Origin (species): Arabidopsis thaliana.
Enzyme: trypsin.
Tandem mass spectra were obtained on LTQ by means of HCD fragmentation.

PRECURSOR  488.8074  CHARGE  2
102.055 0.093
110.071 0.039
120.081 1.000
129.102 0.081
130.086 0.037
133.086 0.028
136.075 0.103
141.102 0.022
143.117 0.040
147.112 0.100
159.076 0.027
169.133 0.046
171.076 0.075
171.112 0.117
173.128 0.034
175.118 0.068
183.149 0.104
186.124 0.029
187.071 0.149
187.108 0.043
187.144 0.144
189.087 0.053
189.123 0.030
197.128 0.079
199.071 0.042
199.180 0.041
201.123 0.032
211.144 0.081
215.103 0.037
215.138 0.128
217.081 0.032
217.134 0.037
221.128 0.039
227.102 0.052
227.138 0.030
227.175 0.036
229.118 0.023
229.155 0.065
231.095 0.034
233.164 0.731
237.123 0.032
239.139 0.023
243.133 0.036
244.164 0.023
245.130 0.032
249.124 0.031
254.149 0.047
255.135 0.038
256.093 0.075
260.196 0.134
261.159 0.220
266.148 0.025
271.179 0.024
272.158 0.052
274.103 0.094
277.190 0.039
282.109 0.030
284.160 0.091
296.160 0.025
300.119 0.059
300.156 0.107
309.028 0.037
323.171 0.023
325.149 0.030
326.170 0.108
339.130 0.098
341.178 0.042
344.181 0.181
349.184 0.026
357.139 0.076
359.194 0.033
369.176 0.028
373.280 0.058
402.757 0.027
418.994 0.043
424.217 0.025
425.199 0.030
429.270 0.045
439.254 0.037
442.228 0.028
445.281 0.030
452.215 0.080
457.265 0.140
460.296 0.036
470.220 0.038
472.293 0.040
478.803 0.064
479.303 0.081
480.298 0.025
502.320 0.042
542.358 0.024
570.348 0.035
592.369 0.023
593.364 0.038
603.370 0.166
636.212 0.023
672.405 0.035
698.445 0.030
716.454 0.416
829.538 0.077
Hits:
1) FLLTEILK	0.50
2) FLLTELLK	0.50
Interpreted peaks (first sequence):
- imm. E, 102.055
- imm. F, 120.081
- y1-H2O, 129.102
- y1-NH3, 130.086
- y1, 147.112
- a2, 233.164
- y2, 260.196
- b2, 261.159
- int. LTE-H2O, 326.170
- int. LTE, 344.181
- y3, 373.280
- int. LLTE, 457.265
- precursor-NH3++, 480.298
- y4, 502.320
- y5, 603.370
- y6-H2O, 698.445
- y6, 716.454
- y7, 829.538